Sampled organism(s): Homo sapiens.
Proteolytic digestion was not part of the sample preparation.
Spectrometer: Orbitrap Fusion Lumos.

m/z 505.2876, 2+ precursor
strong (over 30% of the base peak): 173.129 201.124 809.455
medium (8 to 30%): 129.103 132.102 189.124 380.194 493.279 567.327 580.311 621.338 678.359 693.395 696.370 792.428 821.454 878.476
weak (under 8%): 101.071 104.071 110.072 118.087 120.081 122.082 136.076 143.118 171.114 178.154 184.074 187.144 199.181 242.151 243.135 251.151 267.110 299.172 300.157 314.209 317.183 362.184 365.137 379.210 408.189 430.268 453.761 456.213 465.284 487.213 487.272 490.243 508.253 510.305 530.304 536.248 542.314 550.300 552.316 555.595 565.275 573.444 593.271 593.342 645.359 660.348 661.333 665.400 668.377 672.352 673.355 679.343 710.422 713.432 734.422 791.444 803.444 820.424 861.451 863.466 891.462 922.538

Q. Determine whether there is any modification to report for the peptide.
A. No.

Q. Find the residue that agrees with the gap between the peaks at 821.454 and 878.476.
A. The spacing comes out at 57.022. That corresponds to glycine (G), residue mass 57.021.

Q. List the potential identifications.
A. SLIEHLQGL
How sure: 99%

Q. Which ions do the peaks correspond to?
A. immonium Q 101.071, immonium H 110.072, y1 132.102, y2-H2O 171.114, a2 173.129, y2 189.124, b2 201.124, internal LQ 242.151, internal IE 243.135, internal HL 251.151, internal EH 267.110, y3-H2O 299.172, y3-NH3 300.157, b3 314.209, y3 317.183, internal IEH-H2O 362.184, internal HLQ 379.210, internal IEH 380.194, y4 430.268, internal LIEH 493.279, internal EHLQ 508.253, y5-NH3 550.300, a5 552.316, y5 567.327, b5 580.311, a6 665.400, y6-H2O 678.359, y6-NH3 679.343, b6 693.395, y6 696.370, y7-H2O 791.444, y7-NH3 792.428, b7-H2O 803.444, y7 809.455, b7 821.454, b8-NH3 861.451, b8 878.476, y8 922.538

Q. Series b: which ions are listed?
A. b2, b3, b5, b6, b7 and b8.

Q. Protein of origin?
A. Cation channel sperm-associated protein 2 (CATSPER2, Q96P56), residues 27 to 35.